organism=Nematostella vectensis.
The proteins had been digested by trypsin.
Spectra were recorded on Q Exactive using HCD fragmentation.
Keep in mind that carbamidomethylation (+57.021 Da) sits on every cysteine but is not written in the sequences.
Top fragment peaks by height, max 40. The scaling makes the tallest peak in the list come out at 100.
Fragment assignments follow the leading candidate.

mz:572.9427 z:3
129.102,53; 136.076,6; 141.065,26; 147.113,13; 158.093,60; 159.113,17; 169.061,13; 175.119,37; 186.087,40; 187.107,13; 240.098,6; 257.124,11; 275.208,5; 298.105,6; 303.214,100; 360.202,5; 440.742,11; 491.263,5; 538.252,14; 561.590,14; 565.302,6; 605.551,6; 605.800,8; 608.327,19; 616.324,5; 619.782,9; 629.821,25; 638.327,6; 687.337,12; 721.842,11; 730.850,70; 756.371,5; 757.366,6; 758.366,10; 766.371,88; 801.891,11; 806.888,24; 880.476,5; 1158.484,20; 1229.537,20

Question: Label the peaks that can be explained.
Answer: y1 +R (175.12); y2 +K (303.21); y9(2+) (565.30); y10(2+) +E (629.82); y11(2+) +D (687.34); y12(2+) +S (730.85); y13(2+) +A (766.37); y14(2+) +A (801.89); b2 +NA (186.09); b3 +A (257.12); y12-H2O(2+) (721.84); y13-H2O(2+) (757.37); b2-NH3 (169.06); b3-NH3 (240.10); a2 (158.09)

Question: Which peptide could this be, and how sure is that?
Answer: NAASDEELREPSDKR - near certain, 99%

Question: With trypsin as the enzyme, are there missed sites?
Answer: 2 altogether: after R9 and K14.